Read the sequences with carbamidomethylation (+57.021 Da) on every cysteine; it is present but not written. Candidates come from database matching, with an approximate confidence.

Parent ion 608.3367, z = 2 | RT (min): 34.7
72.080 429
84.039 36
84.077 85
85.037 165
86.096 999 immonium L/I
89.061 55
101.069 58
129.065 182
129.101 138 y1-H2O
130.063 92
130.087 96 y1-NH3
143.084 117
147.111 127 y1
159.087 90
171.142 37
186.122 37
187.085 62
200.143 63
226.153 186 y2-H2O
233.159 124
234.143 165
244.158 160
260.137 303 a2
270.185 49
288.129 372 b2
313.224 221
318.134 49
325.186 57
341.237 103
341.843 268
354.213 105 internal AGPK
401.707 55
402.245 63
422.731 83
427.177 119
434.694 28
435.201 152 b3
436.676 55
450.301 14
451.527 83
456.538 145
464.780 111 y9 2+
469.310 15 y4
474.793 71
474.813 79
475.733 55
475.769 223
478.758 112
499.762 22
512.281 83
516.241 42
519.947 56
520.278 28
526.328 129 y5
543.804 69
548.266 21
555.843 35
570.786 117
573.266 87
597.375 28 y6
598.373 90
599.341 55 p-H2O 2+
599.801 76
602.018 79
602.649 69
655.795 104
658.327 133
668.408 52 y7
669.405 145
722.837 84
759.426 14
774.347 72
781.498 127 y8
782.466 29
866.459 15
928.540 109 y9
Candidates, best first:
* TWFIAAGPKPK | 0.90
Explained intensity: 37%; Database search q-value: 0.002; Protein's organism: Brassica oleracea

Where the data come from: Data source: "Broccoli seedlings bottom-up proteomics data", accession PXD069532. The sample comes from Brassica oleracea var. italica. Protein extraction, Bradford quantification, in-gel/trypsin digestion; peptides separated on Agilent AdvanceBio Peptide Mapping column (water/acetonitrile/formic acid gradient) with Agilent 1290 HPLC coupled to 6550 iFunnel Q-TOF, ESI MS/MS. Sample details: material: seedlings. Cleaved with trypsin. Instrument = 6550 iFunnel Q-TOF LC/MS; fragmentation = HCD.